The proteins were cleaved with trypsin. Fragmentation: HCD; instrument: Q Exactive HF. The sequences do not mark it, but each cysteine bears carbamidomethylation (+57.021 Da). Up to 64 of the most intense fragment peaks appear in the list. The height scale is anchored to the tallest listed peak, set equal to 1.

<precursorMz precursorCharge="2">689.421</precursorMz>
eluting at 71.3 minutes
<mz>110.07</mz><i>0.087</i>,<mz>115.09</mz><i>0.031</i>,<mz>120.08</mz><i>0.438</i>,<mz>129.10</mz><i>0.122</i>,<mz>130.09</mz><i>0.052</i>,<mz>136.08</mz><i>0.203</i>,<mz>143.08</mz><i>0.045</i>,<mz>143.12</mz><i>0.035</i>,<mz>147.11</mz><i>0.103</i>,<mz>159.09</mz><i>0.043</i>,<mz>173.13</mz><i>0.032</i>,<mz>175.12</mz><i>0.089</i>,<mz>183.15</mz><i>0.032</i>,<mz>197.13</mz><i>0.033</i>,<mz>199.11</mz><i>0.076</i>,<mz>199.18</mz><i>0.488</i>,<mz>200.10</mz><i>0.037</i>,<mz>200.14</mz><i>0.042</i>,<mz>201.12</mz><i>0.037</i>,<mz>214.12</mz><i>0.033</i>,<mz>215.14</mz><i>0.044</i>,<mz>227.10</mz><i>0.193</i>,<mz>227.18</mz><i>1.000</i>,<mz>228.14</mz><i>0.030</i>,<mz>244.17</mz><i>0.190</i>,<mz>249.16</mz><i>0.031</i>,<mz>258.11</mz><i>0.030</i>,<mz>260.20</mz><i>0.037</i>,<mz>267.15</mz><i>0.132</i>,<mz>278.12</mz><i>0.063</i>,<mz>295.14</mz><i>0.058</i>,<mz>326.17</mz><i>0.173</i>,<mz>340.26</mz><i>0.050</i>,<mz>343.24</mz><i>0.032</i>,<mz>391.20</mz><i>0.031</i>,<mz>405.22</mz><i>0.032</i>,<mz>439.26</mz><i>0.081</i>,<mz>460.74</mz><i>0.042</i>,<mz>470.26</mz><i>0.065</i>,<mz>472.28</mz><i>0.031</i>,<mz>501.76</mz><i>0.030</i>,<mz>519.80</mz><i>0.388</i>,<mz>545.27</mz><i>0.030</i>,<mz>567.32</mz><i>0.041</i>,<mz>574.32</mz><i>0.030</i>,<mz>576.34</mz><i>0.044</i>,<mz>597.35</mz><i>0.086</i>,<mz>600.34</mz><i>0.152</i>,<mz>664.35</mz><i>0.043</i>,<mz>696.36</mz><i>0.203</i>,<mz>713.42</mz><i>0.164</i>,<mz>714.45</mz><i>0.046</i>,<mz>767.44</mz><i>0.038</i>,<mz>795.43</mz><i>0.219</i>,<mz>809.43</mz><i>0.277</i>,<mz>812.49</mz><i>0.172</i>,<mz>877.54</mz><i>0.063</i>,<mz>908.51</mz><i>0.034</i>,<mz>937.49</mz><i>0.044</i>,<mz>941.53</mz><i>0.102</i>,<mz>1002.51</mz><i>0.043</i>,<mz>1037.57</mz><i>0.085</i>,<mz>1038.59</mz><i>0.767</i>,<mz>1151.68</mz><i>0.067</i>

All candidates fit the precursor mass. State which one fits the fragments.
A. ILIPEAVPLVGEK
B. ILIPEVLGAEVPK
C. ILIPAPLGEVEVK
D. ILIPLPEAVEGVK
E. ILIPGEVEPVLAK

The peptide is ILIPEVLGAEVPK (B).

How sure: confident, 99%
Marked peaks: 129.10 y1-H2O+; 130.09 y1-NH3+; 147.11 y1+; 197.13 internal VP; 199.11 internal PE-CO; 199.18 a2+; 227.10 internal PE; 227.18 b2+; 244.17 y2+; 258.11 internal GAE; 326.17 internal PEV; 340.26 b3+; 343.24 y3+; 439.26 internal IPEV; 472.28 y4+; 519.80 y10++; 567.32 internal PEVLGA; 576.34 y11++; 600.34 y6+; 713.42 y7+; 812.49 y8+; 941.53 y9+; 1038.59 y10+; 1151.68 y11+